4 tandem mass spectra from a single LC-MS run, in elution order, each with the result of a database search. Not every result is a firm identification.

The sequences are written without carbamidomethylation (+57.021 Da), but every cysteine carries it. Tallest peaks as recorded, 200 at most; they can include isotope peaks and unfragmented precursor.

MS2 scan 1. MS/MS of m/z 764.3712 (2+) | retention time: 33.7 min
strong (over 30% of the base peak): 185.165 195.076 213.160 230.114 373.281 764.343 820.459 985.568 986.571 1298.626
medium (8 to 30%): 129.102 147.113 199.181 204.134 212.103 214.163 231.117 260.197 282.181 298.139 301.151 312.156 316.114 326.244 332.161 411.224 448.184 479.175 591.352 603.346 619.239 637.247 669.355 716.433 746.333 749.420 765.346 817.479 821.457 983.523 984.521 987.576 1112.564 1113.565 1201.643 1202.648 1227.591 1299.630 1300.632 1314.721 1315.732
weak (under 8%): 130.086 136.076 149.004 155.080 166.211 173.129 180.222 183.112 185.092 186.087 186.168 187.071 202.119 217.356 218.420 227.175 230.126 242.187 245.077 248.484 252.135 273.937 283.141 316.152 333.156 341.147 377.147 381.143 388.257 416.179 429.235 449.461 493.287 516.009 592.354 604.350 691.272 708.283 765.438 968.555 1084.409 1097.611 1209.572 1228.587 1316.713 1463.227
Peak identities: 147.113 y1 +K | 260.197 y2 +L | 373.281 y3 +L | 591.352 y4 +W(+31.99) | 749.420 y6 +SA | 820.459 y7 +A | 983.523 y8 +Y | 1112.564 y9 +E | 1227.591 y10 +D | 1298.626 y11 +A | 230.114 b2 +TQ | 301.151 b3 +A | 416.179 b4 +D | 708.283 b6 +EY | 129.102 y1-H2O | 130.086 y1-NH3 | 242.187 y2-H2O | 1209.572 y10-H2O | 212.103 b2-H2O | 283.141 b3-H2O | 202.119 a2 | 316.114 ADE internal | 377.147 SAW(+31.99) internal | 448.184 ASAW(+31.99) internal | 479.175 ADEY internal | 136.076 imm(Y) | 231.117 b2+i | 592.354 y4+i | 821.457 y7+i | 984.521 y8+i | 1113.565 y9+i | 1228.587 y10+i | 1299.630 y11+i | 1300.632 y11+2i
Best match: TQADEYASAW(+31.99)LLK
Est. probability: 0.90
Modified residues: dioxidation on W10
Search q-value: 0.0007
Measured neutral mass: 1526.728 Da

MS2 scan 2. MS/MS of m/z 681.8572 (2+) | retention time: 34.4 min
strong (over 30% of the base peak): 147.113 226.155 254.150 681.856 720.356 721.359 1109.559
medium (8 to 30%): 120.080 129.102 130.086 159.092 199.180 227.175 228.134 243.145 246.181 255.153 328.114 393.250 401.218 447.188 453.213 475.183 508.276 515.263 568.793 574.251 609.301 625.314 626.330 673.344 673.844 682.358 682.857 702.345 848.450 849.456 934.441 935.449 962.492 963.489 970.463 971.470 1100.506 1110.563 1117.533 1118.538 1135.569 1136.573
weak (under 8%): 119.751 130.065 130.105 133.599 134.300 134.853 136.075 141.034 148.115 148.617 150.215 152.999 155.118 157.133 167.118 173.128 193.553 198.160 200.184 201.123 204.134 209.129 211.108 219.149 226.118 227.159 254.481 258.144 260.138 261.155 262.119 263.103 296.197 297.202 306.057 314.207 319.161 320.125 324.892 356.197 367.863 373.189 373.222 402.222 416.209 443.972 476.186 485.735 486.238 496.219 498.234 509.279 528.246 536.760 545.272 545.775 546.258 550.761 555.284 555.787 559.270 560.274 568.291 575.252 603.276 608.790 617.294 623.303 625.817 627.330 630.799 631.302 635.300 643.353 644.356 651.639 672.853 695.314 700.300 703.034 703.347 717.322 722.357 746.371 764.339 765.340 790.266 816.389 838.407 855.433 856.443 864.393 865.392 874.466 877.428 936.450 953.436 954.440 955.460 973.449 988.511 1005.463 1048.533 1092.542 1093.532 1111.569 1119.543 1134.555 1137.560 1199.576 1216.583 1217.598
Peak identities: 147.113 y1 +K | 246.181 y2 +V | 393.250 y3 +F | 508.276 y4 +D | 623.303 y5 +D | 720.356 y6 +P | 848.450 y7 +K | 962.492 y8 +N | 1109.559 y9 +F | 555.284 y9^2 | 254.150 b2 +(+26.02)-LN | 401.218 b3 +F | 515.263 b4 +N | 643.353 b5 +K | 855.433 b7 +PD | 970.463 b8 +D | 485.735 b8^2 | 1117.533 b9 +F | 559.270 b9^2 | 129.102 y1-H2O | 130.086 y1-NH3 | 702.345 y6-H2O | 1092.542 y9-NH3 | 498.234 b4-NH3 | 626.330 b5-NH3 | 838.407 b7-NH3 | 953.436 b8-NH3 | 1100.506 b9-NH3 | 550.761 b9-NH3^2 | 1199.576 b10-NH3 | 226.155 a2 | 373.222 a3 | 672.853 precursor-H2O^2 | 673.344 precursor-NH3^2 | 681.856 precursor^2 | 243.145 NK internal | 262.119 NF internal | 263.103 DF internal | 328.114 PDD internal | 475.183 PDDF internal | 574.251 PDDFV internal | 120.080 imm(F) | 130.105 y1-H2O+i | 148.115 y1+i | 227.159 a2+i | 255.153 b2+i | 402.222 b3+i | 476.186 PDDF internal+i | 486.238 b8^2+i | 509.279 y4+i | 555.787 y9^2+i | 575.252 PDDFV internal+i | 627.330 b5-NH3+i | 673.844 precursor-NH3^2+i | 682.358 precursor^2+i | 682.857 precursor^2+2i | 703.347 y6-H2O+i | 721.359 y6+i | 722.357 y6+2i | 849.456 y7+i | 856.443 b7+i | 954.440 b8-NH3+i | 963.489 y8+i | 971.470 b8+i | 1110.563 y9+i | 1111.569 y9+2i | 1118.538 b9+i | 1119.543 b9+2i
Best match: (+26.02)-LNFNKPDDFVK
Est. probability: 0.25
Measured neutral mass: 1361.700 Da

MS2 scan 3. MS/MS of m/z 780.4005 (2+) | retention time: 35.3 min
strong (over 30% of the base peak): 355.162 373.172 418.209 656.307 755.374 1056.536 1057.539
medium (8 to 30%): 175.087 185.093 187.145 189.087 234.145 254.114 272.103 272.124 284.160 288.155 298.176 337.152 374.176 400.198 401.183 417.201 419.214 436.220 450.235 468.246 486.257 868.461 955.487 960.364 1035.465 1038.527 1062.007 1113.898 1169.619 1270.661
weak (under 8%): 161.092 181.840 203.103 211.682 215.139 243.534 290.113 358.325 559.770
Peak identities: 234.145 y2 +SK | 436.220 y3 +W(+15.99) | 656.307 y5 +GY | 755.374 y6 +V | 868.461 y7 +I | 955.487 y8 +S | 1056.536 y9 +T | 1169.619 y10 +I | 1270.661 y11 +T | 189.087 b2 +ST | 418.209 y3-H2O | 1038.527 y9-H2O | 272.124 b3-H2O | 373.172 b4-H2O | 486.257 b5-H2O | 161.092 a2 | 185.093 TT-H2O internal | 187.145 TI-CO internal | 203.103 TT internal | 215.139 TI internal | 272.103 W(+15.99)S-H2O internal | 290.113 W(+15.99)S internal | 374.176 b4-H2O+i | 419.214 y3-H2O+i | 1057.539 y9+i
Best match: STTTITSIVGYW(+15.99)SK
Est. probability: 0.90
Modified residues: oxidation on W12
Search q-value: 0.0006
Measured neutral mass: 1558.786 Da

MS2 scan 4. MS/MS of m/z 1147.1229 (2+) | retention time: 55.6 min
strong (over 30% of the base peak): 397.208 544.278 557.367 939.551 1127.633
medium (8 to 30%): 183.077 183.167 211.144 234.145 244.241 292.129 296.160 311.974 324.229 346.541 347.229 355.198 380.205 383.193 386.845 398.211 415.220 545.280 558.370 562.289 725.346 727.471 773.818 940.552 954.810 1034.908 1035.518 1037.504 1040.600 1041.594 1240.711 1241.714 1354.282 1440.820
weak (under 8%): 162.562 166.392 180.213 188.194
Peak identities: 234.145 y2 +SK | 347.229 y3 +L | 557.367 y5 +PL | 727.471 y7 +GL | 939.551 y9 +PD | 1040.600 y10 +T | 1127.633 y11 +S | 1240.711 y12 +L | 1440.820 y14 +SL | 415.220 b4 | 562.289 b5 +F | 725.346 b6 +Y | 183.077 b2-H2O | 296.160 b3-H2O | 397.208 b4-H2O | 544.278 b5-H2O | 1035.518 b9-H2O | 211.144 LP internal | 292.129 YQ internal | 324.229 LPL internal | 383.193 PDGL internal | 398.211 b4-H2O+i | 545.280 b5-H2O+i | 558.370 y5+i | 940.552 y9+i | 1041.594 y10+i | 1241.714 y12+i
Best match: (+42.01)-ASITFYQSLLSTPDGLPLLSK
Est. probability: 0.90
Modified residues: acetylation on the N-terminus
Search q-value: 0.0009
Measured neutral mass: 2292.231 Da

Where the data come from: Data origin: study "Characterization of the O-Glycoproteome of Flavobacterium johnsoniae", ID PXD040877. Taxon: Flavobacterium johnsoniae UW101. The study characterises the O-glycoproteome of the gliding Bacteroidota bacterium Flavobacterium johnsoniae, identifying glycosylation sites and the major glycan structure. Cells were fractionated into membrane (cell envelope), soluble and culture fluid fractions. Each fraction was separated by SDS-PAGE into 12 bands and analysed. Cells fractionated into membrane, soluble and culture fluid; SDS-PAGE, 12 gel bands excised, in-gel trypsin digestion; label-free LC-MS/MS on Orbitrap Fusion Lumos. The sample: strain: UW101; extract: SDS-PAGE gel bands, trypsin digest. The digesting enzyme was trypsin. Instrument = Orbitrap Fusion Lumos.